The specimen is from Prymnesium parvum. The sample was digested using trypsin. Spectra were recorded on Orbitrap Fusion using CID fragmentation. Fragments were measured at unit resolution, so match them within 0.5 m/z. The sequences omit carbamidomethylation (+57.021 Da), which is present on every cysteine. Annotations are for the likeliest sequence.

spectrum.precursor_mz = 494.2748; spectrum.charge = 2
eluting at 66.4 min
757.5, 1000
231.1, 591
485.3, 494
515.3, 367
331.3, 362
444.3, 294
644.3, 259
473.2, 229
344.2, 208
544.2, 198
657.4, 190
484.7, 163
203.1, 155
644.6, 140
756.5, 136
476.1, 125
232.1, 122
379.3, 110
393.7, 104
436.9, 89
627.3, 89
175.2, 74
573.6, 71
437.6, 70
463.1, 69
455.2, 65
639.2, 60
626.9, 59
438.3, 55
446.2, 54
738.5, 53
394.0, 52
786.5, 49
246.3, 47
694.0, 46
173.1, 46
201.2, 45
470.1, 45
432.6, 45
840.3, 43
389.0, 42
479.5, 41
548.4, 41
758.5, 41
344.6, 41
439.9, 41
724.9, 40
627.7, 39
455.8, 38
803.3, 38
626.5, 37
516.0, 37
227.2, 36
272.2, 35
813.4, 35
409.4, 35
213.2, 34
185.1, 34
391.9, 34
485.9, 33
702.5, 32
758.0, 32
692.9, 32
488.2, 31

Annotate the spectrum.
{"y1": 175.2, "y2": 232.1, "y3": 331.3, "y4": 444.3, "y5": 515.3, "y6": 644.3, "y7": 757.5, "y7²⁺": 379.3, "b2": 231.1, "b3": 344.2, "b4": 473.2, "b5": 544.2, "b6": 657.4, "b7": 756.5, "b8": 813.4, "y6-NH3": 627.3, "b2-H2O": 213.2, "b4-H2O": 455.2, "b7-H2O": 738.5, "a2": 203.1, "parent-H2O²⁺": 485.3}

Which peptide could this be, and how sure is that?
TELEAIVGR (very strong, 99%)

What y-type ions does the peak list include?
y1, y2, y3, y4, y5, y6 and y7.

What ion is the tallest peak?
At m/z 757.5 the ion is y7, which denotes the last 7 residues (LEAIVGR), charge 1+.

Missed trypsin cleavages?
None were missed.

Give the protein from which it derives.
Glutaredoxin domain-containing protein (AB1Y20_003532, A0AB34J447), residues 115 to 123.